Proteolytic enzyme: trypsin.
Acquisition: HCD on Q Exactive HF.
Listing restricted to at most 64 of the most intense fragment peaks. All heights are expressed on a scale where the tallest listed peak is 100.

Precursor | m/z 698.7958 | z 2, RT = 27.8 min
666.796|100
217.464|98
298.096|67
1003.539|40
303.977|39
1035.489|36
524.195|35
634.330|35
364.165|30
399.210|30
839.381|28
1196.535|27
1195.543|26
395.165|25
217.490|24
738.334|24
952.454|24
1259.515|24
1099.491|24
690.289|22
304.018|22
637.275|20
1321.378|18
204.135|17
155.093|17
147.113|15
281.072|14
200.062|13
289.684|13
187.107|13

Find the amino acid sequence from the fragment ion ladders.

The precursor, m/z 698.7958 with charge state 2+, has neutral mass 1395.577 Da.

The y series is read from the C-terminus and starts from water plus a proton (19.018):
y1 147.113: +128.095 = K
y2 204.135: +57.022 = G
y3 364.165: +160.030 = C(+57.02)
y4 524.195: +160.030 = C(+57.02)
y5 637.275: +113.080 = L/I
y6 738.334: +101.059 = T
y7 839.381: +101.047 = T
y8 952.454: +113.073 = L/I
y9 1099.491: +147.037 = M(+15.99)
y10 1259.515: +160.024 = C(+57.02)
The whole peptide (MH+) lies 137.07 above the last y ion, matching H

The peptide that matches is HC[Carbamidomethyl]M[Oxidation]ITTLC[Carbamidomethyl]C[Carbamidomethyl]GK, with a calculated mass of 1395.577 Da. The mass differences alone cannot distinguish L from I.

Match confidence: 0.99
What each peak is:
y1 147.113
y2-NH3 187.107
y2 204.135
b2 298.096
y3 364.165
y4 524.195
y5 637.275
prec-CH4SO 2+ 666.796
prec-NH3 2+ 690.289
y6 738.334
y7 839.381
y8 952.454
y9-CH4SO 1035.489
y9 1099.491
y10 1259.515